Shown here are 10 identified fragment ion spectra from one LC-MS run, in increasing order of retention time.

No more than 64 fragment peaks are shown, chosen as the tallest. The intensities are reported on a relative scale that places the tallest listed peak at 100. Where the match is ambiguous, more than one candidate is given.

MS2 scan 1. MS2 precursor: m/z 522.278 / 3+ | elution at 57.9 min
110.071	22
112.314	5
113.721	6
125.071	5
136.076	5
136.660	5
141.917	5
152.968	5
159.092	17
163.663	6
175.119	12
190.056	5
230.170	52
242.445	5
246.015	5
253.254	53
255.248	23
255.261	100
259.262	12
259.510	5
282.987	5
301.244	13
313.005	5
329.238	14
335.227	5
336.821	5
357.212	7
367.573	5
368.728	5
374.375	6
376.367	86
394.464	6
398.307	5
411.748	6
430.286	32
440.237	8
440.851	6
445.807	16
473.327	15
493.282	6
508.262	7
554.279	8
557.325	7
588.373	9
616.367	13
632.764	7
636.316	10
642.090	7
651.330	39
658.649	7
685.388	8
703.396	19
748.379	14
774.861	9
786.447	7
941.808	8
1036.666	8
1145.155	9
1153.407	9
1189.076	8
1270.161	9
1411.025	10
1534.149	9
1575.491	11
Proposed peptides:
#1 (tmt)-VTWSNPPNHGAR	99%
Intensity explained: 33% | Bonds covered: 9 of 11 | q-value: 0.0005 | Species: Mytilus galloprovincialis
Peak labels: 230.170 = tag ion, 651.330 = y6, 430.286 = b2, 110.071 = immonium H, 703.396 = b4, 159.092 = immonium W, 748.379 = y7, 329.238 = b1, 616.367 = b3, 301.244 = a1, 175.119 = y1, 588.373 = a3, 685.388 = b4-H2O, 554.279 = y5, 440.237 = y4

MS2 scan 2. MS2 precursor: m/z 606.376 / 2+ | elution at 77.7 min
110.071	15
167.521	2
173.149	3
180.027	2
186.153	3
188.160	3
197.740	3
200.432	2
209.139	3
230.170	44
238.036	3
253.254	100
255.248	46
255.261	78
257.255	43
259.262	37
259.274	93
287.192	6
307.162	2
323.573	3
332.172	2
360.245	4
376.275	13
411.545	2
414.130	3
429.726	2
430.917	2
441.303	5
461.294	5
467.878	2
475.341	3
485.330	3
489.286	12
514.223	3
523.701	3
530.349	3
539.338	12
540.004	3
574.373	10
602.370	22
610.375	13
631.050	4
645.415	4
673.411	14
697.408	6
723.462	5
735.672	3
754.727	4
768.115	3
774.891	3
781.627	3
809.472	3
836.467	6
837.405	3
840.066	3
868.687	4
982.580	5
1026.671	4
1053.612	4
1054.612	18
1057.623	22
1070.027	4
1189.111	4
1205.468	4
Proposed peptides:
#1 (tmt)-GTTLAYK(tmt)	90%
Intensity explained: 22% | Bonds covered: 5 of 6 | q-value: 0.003 | Species: Mytilus galloprovincialis
Peak labels: 230.170 = tag ion, 602.370 = b4, 673.411 = b5, 610.375 = y3, 376.275 = y1, 489.286 = b3, 539.338 = y2, 574.373 = a4, 287.192 = b1, 836.467 = b6, 723.462 = y4, 461.294 = a3, 360.245 = a2, 645.415 = a5

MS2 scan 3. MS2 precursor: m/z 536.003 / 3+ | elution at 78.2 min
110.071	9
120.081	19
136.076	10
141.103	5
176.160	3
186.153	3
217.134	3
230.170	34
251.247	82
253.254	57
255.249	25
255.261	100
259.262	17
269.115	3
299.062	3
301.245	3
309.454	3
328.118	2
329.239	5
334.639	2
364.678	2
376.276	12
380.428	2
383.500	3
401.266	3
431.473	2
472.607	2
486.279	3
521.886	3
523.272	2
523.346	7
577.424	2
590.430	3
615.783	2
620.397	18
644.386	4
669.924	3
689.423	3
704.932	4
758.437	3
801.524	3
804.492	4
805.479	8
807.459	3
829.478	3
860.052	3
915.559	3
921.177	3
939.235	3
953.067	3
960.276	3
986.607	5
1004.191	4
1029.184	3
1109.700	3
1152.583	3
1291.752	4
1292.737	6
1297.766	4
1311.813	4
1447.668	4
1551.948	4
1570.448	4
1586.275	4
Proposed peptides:
#1 (tmt)-VK(tmt)DNAPFK(tmt)	99%
Intensity explained: 21% | Bonds covered: 6 of 7 | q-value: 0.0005 | Species: Mytilus galloprovincialis
Peak labels: 230.170 = tag ion, 120.081 = immonium F, 620.397 = y3, 376.276 = y1, 805.479 = y5, 523.346 = y2, 986.607 = b5, 329.239 = b1, 801.524 = b3, 401.266 = b3(2+), 301.245 = a1, 915.559 = b4

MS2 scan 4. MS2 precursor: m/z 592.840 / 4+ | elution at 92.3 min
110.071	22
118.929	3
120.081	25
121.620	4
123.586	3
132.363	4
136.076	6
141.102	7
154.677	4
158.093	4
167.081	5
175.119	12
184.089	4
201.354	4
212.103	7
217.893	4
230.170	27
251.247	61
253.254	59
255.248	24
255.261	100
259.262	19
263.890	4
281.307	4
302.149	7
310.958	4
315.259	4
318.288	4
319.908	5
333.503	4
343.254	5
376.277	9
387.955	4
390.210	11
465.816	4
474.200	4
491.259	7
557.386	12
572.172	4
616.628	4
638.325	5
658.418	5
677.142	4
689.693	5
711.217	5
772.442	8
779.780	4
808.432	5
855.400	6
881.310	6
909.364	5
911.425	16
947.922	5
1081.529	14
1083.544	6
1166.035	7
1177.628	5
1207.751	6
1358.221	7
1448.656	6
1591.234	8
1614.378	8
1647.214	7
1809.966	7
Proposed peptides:
#1 (tmt)-LK(tmt)DK(tmt)DGIGSEFTASGR	90%
Intensity explained: 20% | Bonds covered: 7 of 15 | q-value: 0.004 | Species: Mytilus galloprovincialis
Peak labels: 230.170 = tag ion, 120.081 = immonium F, 911.425 = y9, 1081.529 = y11, 175.119 = y1, 390.210 = y4, 491.259 = y5, 302.149 = y3-NH3, 638.325 = y6, 343.254 = b1, 158.093 = y1-NH3, 315.259 = a1

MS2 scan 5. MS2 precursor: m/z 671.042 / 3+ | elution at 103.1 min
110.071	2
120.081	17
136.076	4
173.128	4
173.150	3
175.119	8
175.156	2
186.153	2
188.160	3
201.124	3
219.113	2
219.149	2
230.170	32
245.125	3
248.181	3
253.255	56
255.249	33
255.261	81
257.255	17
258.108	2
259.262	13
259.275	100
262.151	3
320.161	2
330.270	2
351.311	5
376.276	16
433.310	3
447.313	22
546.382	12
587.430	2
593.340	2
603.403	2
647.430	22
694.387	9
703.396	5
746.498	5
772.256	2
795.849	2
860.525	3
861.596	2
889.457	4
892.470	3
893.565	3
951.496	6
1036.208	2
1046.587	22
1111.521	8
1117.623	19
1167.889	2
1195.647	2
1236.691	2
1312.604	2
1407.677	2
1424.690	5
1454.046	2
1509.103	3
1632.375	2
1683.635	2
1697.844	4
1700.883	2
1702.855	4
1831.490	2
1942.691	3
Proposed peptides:
#1 (tmt)-K(tmt)LAEC(cam)GAETFALSR	90%
Intensity explained: 16% | Bonds covered: 7 of 13 | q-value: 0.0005 | Species: Mytilus galloprovincialis
Peak labels: 230.170 = tag ion, 120.081 = immonium F, 694.387 = y6, 1111.521 = y10, 175.119 = y1, 951.496 = y9, 1424.690 = y13, 245.125 = y2-NH3, 262.151 = y2, 593.340 = y5, 1407.677 = y13-NH3, 587.430 = b1
Another precursor seems to contribute: (tmt)-SK(tmt)ADADAFVTVAK(tmt) (3+, m/z 670.73): 376.276 = y1, 447.313 = y2, 546.382 = y3, 647.430 = y4, 746.498 = y5, 860.525 = b4, 893.565 = y6, 1046.587 = b6, 1117.623 = b7

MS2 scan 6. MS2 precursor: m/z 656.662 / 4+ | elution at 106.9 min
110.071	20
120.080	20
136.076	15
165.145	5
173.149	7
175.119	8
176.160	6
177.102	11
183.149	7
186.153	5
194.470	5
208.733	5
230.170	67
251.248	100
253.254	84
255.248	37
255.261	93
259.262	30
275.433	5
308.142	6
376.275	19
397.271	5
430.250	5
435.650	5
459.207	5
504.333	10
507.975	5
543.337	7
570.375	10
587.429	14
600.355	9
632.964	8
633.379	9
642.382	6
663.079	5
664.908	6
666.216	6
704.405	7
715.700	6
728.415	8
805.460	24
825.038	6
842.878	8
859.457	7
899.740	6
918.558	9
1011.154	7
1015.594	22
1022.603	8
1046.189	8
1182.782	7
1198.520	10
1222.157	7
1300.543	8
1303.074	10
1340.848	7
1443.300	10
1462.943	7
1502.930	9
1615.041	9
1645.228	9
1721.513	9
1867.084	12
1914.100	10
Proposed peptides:
#1 (tmt)-K(tmt)PDEPLK(tmt)LPITAEQK(tmt)	90%
Intensity explained: 20% | Bonds covered: 8 of 14 | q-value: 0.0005 | Species: Mytilus galloprovincialis
Peak labels: 230.170 = tag ion, 805.460 = y5, 1015.594 = y7, 376.275 = y1, 587.429 = b1, 504.333 = y2, 918.558 = y6, 633.379 = y3, 704.405 = y4

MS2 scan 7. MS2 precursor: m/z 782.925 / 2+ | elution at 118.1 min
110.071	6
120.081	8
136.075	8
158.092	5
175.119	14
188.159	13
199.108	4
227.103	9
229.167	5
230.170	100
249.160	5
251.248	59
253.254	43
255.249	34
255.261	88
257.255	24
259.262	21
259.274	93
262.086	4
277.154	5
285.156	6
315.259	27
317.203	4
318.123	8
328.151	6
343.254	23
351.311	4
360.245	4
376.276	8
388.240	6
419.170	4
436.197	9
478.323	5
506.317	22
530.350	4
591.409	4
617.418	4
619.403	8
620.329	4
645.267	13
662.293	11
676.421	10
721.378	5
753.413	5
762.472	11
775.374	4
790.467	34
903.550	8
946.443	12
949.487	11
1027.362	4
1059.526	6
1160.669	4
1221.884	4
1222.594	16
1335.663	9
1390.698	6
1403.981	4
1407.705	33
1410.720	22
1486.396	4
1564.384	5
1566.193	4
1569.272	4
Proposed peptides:
#1 (tmt)-IYIGNLPETC(cam)R	99%
Intensity explained: 39% | Bonds covered: 8 of 10 | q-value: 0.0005 | Species: Mytilus galloprovincialis
Peak labels: 230.170 = tag ion, 790.467 = b5, 315.259 = a1, 343.254 = b1, 506.317 = b2, 1222.594 = y10, 175.119 = y1, 645.267 = y5-NH3, 946.443 = y8, 662.293 = y5, 762.472 = a5, 676.421 = b4, 436.197 = y3, 619.403 = b3, 318.123 = y2-NH3, 136.075 = immonium Y, 903.550 = b6, 285.156 = int(IGN), 1059.526 = y9, 328.151 = int(PET), 478.323 = a2, 158.092 = y1-NH3, 419.170 = y3-NH3, 591.409 = a3, 775.374 = y6
Another precursor seems to contribute: (tmt)-SAMTTLDQLK(tmt) (2+, m/z 783.46): 376.276 = y1, 388.240 = b2, 617.418 = y3, 620.329 = b4, 721.378 = b5, 949.487 = b7

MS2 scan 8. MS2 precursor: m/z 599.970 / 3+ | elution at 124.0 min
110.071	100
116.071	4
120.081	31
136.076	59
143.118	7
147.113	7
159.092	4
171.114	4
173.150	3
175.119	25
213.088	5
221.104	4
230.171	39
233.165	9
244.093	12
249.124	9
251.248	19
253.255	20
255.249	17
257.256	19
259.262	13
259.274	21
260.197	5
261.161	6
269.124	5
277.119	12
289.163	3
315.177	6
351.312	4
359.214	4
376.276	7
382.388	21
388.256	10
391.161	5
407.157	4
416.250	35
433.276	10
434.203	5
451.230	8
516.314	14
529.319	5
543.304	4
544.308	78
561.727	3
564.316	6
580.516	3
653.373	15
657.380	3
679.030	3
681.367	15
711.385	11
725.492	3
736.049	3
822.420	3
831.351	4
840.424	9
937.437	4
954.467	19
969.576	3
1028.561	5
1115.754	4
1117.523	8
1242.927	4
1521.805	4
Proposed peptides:
#1 (tmt)-WQHYNEFIFER	99%
Intensity explained: 68% | Bonds covered: 9 of 10 | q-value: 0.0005 | Species: Mytilus galloprovincialis
Peak labels: 110.071 = immonium H, 544.308 = b2, 136.076 = immonium Y, 230.171 = tag ion, 416.250 = b1, 120.081 = immonium F, 175.119 = y1, 954.467 = y7, 681.367 = b3, 653.373 = a3, 516.314 = a2, 244.093 = int(NE), 277.119 = int(EF), 711.385 = y5, 388.256 = a1, 249.124 = int(EF-CO), 840.424 = y6, 233.165 = int(FI-CO), 451.230 = y3, 1117.523 = y8, 564.316 = y4, 261.161 = int(FI), 434.203 = y3-NH3, 391.161 = int(NEF), 159.092 = immonium W, 937.437 = y7-NH3, 407.157 = int(YNE), 822.420 = y6-H2O

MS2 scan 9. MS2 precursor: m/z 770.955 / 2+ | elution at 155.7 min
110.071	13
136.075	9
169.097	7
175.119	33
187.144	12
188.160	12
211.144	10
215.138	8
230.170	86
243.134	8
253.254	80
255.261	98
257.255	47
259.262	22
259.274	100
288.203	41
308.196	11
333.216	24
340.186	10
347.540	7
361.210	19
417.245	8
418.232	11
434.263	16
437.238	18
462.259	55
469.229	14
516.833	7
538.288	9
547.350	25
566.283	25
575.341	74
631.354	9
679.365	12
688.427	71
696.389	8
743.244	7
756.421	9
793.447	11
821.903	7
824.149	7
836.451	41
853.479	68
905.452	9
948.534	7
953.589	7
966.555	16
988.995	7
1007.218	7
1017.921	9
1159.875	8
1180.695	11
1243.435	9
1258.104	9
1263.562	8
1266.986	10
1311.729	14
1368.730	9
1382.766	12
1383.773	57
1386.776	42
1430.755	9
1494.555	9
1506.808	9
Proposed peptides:
#1 (tmt)-MTILPPLEEIR	99%
Intensity explained: 47% | Bonds covered: 8 of 10 | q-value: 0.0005 | Species: Mytilus galloprovincialis
Peak labels: 230.170 = tag ion, 575.341 = b3, 688.427 = b4, 853.479 = y7, 462.259 = b2, 288.203 = y2, 836.451 = y7-NH3, 175.119 = y1, 566.283 = int(PPLEE), 547.350 = a3, 333.216 = a1, 361.210 = b1, 437.238 = int(PPLE), 966.555 = y8, 434.263 = a2, 469.229 = int(PLEE), 679.365 = int(PPLEEI), 308.196 = int(LPP), 1180.695 = y10, 340.186 = int(PLE), 756.421 = y6, 417.245 = y3

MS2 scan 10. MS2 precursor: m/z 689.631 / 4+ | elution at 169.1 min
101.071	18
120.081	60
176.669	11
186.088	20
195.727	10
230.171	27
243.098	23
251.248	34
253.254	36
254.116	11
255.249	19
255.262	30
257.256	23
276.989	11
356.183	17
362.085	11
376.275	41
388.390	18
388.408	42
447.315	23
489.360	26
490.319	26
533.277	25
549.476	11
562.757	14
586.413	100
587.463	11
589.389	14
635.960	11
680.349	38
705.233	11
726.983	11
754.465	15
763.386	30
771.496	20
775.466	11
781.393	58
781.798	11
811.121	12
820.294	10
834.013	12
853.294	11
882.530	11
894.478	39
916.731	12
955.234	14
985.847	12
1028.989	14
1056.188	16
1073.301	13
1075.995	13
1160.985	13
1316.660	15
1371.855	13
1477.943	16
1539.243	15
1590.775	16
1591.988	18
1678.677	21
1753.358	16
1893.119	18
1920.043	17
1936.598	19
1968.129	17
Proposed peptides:
#1 (tmt)-DSTFTIGQEFQSTSLIGQPLK(tmt)	90%
Intensity explained: 37% | Bonds covered: 8 of 20 | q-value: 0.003 | Species: Mytilus galloprovincialis
Peak labels: 586.413 = y3, 120.081 = immonium F, 781.393 = b5, 376.275 = y1, 894.478 = b6, 680.349 = b4, 763.386 = b5-H2O, 230.171 = tag ion, 489.360 = y2, 533.277 = b3, 771.496 = y5, 101.071 = immonium Q, 754.465 = y5-NH3

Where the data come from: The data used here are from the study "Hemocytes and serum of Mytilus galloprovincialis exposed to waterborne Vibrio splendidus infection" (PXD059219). This one is from Mytilus galloprovincialis. Mediterranean mussels were challenged with waterborne Vibrio splendidus for 24 hours and hemolymph proteomes were compared with unchallenged controls. Hemocytes and serum were analysed separately, each as a TMT 10-plex of 5 control and 5 infected pools, fractionated into 8 high-pH fractions. Sample details: run type: fraction series; material: hemocytes; tmt mix: 5 control and 5 Vibrio splendidus infected pools; fraction: high pH fraction 6. The protease here was trypsin. Spectrometer: LTQ Orbitrap Elite.